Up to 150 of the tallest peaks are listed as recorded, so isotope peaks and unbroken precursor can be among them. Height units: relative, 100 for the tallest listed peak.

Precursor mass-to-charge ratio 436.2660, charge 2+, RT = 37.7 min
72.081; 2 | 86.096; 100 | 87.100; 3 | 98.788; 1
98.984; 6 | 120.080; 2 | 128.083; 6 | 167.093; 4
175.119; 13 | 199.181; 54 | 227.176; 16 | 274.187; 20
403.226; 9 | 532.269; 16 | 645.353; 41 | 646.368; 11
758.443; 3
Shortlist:
1. IILEEVR - secure
Mods: none; Precursor error: -0.0 ppm; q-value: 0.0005; From protein: Phosphatidylinositol N-acetylglucosaminyltransferase subunit A (Piga, Q64323); Position in protein: 270-276; Taxon: Mus musculus; Order not fixed by the main ion series: none
Fragment assignments: 72.081 is immonium V | 86.096 is immonium L/I | 87.100 is immonium L/I iso1 | 175.119 is y_1 | 199.181 is a_2 | 227.176 is b_2 | 274.187 is y_2 | 403.226 is y_3 | 532.269 is y_4 | 645.353 is y_5 | 758.443 is y_6

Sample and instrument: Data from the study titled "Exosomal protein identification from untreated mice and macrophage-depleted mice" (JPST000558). Material from Mus musculus was analysed. Exosomes isolated from mouse plasma; proteomic LC-MS/MS on a Q Exactive. Sample conditions: material: plasma-derived exosomes; treatment: untreated. The protease here was trypsin. The instrument was Q Exactive.